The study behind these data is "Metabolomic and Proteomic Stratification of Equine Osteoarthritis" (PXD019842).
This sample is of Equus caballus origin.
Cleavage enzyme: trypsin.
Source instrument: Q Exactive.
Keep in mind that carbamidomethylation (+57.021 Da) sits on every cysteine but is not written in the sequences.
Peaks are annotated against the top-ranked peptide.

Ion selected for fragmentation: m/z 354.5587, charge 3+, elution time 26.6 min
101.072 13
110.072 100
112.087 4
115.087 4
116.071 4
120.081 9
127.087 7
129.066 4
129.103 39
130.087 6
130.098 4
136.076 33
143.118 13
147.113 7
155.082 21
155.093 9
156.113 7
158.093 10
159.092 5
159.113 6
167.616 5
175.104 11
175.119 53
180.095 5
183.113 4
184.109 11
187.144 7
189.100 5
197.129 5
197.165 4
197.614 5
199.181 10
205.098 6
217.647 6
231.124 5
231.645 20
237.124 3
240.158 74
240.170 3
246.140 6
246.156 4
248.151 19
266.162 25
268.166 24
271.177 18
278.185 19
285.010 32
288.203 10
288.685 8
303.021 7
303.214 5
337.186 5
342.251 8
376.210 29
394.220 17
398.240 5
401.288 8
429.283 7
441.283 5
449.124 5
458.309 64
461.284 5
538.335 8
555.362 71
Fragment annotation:
175.119 → y1+
288.203 → y2+
401.288 → y3+
458.309 → y4+
555.362 → y5+
278.185 → y5++
266.162 → b2+
394.220 → b3+
197.614 → b3++
158.093 → y1-NH3+
271.177 → y2-NH3+
441.283 → y4-NH3+
538.335 → y5-NH3+
248.151 → b2-H2O+
376.210 → b3-H2O+
189.100 → b3-NH3++
127.087 → PG-CO internal
155.082 → PG internal
268.166 → IPG internal
101.072 → imm Q
110.072 → imm H
112.087 → imm R-NH3
Likeliest peptide: HKQIPGLIR (99%)
Error: +3.5 ppm | Explained intensity: 55% | Protein: Extracellular matrix protein 1 (ECM1, F6QYS3) | Precursor neutral mass: 1060.654 Da | Residues whose order the peaks leave open: H1-K2